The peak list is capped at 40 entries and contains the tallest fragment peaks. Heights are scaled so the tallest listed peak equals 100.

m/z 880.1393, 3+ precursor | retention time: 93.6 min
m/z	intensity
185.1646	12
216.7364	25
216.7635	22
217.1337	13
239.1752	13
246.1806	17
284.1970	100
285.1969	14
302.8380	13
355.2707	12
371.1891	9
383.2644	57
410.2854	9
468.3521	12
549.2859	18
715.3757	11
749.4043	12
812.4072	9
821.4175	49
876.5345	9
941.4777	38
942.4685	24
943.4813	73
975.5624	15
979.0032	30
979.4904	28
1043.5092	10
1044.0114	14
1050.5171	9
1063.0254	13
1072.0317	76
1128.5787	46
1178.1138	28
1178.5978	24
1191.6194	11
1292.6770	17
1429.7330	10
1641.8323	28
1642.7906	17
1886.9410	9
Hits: {"GLIVLGEAPFPDHTTDLLSLSSEVK": "99%"}
Calculated mass: 2637.3901 Da | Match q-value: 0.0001 | Protein's organism: Mus musculus | Neutral mass: 2637.396 Da
Peak identities:
185.1646	12	unassigned
216.7364	25	unassigned
216.7635	22	unassigned
217.1337	13	unassigned
239.1752	13	unassigned
246.1806	17	y2
284.1970	100	b3
285.1969	14	unassigned
302.8380	13	unassigned
355.2707	12	a4
371.1891	9	internal LGEA
383.2644	57	b4
410.2854	9	unassigned
468.3521	12	unassigned
549.2859	18	y5
715.3757	11	y13(2+)
749.4043	12	y7
812.4072	9	y15-18(2+)
821.4175	49	y15(2+)
876.5345	9	unassigned
941.4777	38	unassigned
942.4685	24	unassigned
943.4813	73	y17(2+)
975.5624	15	y9
979.0032	30	y18(2+)
979.4904	28	unassigned
1043.5092	10	y19(2+)
1044.0114	14	y19(2+) M+1
1050.5171	9	unassigned
1063.0254	13	y20-18(2+)
1072.0317	76	y20(2+)
1128.5787	46	y21(2+)
1178.1138	28	y22(2+)
1178.5978	24	unassigned
1191.6194	11	b12-18
1292.6770	17	y12
1429.7330	10	y13
1641.8323	28	y15
1642.7906	17	unassigned
1886.9410	9	unassigned

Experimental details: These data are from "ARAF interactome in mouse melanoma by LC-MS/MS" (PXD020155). Sample source (organism): Mus musculus. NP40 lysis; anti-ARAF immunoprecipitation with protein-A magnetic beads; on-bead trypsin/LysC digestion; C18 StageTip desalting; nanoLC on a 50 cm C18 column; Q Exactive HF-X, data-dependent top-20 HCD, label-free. Recorded for this sample: strain: NRAS-mutated mouse melanoma cells; material: cultured melanoma cells; medium: HAM F-12 with 10% fetal bovine serum; extract: anti-ARAF immunoprecipitation, on-bead tryptic digest. The peptides result from digestion with trypsin. Fragmentation was carried out by HCD, with Q Exactive HF-X as the instrument.